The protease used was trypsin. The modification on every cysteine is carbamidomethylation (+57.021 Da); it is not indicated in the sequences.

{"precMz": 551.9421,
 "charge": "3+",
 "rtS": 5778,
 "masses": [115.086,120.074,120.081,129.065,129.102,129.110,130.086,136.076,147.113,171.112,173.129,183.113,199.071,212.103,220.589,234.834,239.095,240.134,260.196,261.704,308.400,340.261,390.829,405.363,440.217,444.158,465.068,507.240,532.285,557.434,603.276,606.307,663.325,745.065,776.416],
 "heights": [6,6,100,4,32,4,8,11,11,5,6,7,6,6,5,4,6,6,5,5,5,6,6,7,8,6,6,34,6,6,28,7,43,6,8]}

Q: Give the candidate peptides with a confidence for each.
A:
  NPVEYFQLGVSGSEK | 99%

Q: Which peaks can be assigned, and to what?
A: 120.081: F immonium; 129.102: y1-H2O; 130.086: y1-NH3; 136.076: Y immonium; 147.113: y1; 171.112: int LG; 212.103: b2; 440.217: b4; 507.240: y5; 603.276: b5; 606.307: y6; 663.325: y7; 776.416: y8

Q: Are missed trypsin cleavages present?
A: Missed sites: 0.

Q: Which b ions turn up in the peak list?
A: b2, b4 and b5.